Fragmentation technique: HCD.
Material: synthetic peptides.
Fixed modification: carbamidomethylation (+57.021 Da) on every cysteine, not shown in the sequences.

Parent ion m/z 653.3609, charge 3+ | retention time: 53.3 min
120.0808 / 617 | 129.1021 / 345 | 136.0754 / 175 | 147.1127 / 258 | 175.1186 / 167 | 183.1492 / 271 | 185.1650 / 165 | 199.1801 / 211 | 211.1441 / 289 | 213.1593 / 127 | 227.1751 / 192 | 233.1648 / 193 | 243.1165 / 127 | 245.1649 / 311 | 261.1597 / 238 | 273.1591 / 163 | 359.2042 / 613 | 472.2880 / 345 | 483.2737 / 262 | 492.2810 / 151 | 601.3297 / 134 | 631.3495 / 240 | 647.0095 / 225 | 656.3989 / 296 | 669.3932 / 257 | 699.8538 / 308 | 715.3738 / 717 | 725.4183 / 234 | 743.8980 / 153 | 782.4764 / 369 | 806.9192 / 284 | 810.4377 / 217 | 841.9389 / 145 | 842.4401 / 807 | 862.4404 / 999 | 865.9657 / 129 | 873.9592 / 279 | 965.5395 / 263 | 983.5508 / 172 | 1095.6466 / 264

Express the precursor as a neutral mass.
Computed: 1957.061 Da. Method: (m/z − 1.00728) × 3.

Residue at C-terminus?
Arginine, i.e. R.

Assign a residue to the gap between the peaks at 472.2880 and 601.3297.
A gap of 129.0417 fits glutamate (E), residue mass 129.0426.

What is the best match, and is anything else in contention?
DAAKVALINSLFNELPSR
Probability: 99%

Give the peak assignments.
120.0808 Imm-F; 175.1186 y1; 183.1492 int LP-28; 199.1801 int LI-28; 211.1441 int LP; 227.1751 int LI; 233.1648 int LF-28; 261.1597 int LF; 359.2042 y3; 472.2880 y4; 483.2737 b10-18^2; 492.2810 b10^2; 601.3297 y5; 669.3932 b7; 715.3738 y6; 743.8980 b14^2; 782.4764 b8; 862.4404 y7; 965.5395 b10-18; 983.5508 b10

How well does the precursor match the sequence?
The error is -1.2 ppm, given a calculated m/z of 653.3617.

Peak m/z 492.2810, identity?
The ion observed at m/z 492.2810 is b10^2. It represents the first 10 residues (DAAKVALINS), charge 2+.